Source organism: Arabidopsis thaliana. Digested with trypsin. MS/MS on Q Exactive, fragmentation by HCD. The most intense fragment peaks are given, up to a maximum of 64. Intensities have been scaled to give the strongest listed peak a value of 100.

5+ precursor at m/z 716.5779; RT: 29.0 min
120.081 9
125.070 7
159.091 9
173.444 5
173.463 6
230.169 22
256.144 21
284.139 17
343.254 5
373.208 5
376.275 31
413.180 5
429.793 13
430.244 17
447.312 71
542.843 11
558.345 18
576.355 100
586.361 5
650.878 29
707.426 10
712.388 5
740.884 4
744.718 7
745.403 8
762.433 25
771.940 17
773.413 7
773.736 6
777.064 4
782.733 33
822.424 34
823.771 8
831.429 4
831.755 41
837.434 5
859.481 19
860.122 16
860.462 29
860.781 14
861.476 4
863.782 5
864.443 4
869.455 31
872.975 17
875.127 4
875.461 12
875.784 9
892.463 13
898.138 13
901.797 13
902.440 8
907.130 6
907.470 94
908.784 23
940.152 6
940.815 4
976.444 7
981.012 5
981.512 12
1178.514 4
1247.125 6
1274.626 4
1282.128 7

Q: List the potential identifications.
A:
* (tmt)-ITGK(tmt)PESEIESDTDRDNFLNPWEAK(tmt) [confident, 99%]

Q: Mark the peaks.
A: 120.081 immonium F; 159.091 immonium W; 230.169 cleaved tag; 256.144 internal PW-CO; 284.139 internal PW; 343.254 b(1); 373.208 y(4)-NH3++; 376.275 y(1); 413.180 internal PWE; 429.793 b(4)++; 430.244 y(5)++; 447.312 y(2); 542.843 b(6)++; 558.345 y(3)-H2O; 576.355 y(3); 586.361 b(7)++; 650.878 b(8)++; 707.426 b(9)++; 744.718 b(16)+++; 745.403 y(4)-NH3; 762.433 y(4); 771.940 b(10)++; 782.733 b(17)+++; 831.755 b(18)+++; 859.481 y(5); 869.455 b(19)+++; 872.975 b(12)++; 907.470 b(20)+++; 981.012 b(14)++; 1247.125 b(18)++

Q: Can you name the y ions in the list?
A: y1, y2, y3, y4 and y5.